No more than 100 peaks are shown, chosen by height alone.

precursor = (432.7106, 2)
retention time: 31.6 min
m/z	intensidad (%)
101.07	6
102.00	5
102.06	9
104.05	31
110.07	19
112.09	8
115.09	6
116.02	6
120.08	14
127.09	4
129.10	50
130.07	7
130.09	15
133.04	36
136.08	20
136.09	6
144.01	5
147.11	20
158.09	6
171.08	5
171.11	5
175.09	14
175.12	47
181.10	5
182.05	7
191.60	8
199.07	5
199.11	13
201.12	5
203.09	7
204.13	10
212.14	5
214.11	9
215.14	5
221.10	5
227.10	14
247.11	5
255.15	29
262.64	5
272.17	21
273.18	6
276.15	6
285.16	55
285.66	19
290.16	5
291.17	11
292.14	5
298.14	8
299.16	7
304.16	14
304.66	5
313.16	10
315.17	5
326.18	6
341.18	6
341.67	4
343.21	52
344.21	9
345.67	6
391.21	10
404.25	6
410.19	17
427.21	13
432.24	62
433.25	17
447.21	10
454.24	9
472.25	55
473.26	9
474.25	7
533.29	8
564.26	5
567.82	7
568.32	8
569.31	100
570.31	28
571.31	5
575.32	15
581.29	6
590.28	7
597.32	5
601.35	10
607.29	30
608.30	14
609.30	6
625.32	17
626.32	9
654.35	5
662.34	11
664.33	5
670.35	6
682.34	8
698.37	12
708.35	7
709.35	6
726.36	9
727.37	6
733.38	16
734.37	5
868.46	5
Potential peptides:
- MAEELSGK (prob. 90%)
Mods: none | Molecular formula: C35H61N9O14S | Monoisotopic mass: 863.4059 Da | Precursor error: +0.9 ppm | Explained intensity: 16% | Bond coverage: 7 of 7 | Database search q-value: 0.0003 | Protein match: BET1 homolog (732930, Q1HQ33) | Organism: Bombyx mori | Residues the ladder does not order: none
Peak annotations: y1-H2O at 129.10, imm M at 104.05, y1 at 147.11, y7 at 733.38, y1-NH3 at 130.09, a2 at 175.09, y6 at 662.34, y3 at 291.17, y2 at 204.13, imm E at 102.06, y5 at 533.29, b2 at 203.09, y4 at 404.25

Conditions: The material is from Bombyx mori. Sample conditions: material: whole animal; time: pupa, day 3 post-pupation; stage: pupa. Digestion was done with trypsin. Which instrument and fragmentation? Orbitrap Exploris 480 and HCD.